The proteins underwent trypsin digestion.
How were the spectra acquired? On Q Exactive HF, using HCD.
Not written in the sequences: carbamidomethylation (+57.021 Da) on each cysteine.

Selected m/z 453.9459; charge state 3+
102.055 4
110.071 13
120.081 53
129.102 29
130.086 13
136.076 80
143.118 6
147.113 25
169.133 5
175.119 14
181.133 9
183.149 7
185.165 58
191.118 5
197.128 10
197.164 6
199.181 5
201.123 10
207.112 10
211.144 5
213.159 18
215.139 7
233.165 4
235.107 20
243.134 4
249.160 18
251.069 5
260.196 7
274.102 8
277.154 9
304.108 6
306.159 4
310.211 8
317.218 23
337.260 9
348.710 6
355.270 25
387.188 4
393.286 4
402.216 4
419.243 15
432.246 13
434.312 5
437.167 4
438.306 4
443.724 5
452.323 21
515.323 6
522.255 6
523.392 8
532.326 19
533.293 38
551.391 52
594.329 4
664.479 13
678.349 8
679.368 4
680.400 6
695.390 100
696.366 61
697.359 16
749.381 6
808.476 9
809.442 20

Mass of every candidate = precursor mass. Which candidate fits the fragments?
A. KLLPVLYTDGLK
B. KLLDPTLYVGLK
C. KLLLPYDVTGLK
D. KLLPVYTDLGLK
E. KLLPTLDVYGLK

Answer: A
A count of matched b and y ions gives 10 for A, 4 for B, 4 for C, 7 for D and 5 for E.

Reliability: very high
Assigned peaks: 136.076 -> Imm-Y, 185.165 -> internal-VL-CO, 551.391 -> b5, 533.293 -> y5, 129.102 -> y1-H2O, 355.270 -> b3, 147.113 -> y1, 317.218 -> y3, 452.323 -> b4, 809.442 -> y7, 249.160 -> internal-LY-CO, 213.159 -> internal-VL, 432.246 -> y4, 664.479 -> b6, 130.086 -> y1-NH3, 197.128 -> internal-PV, 277.154 -> internal-LY, 337.260 -> b3-H2O, 274.102 -> internal-TDG, 310.211 -> internal-LPV, 678.349 -> y6-H2O, 260.196 -> y2, 183.149 -> internal-LP-CO, 211.144 -> internal-LP, 169.133 -> b3-H2O^2, 434.312 -> b4-H2O, 387.188 -> internal-TDGL, 437.167 -> internal-YTDG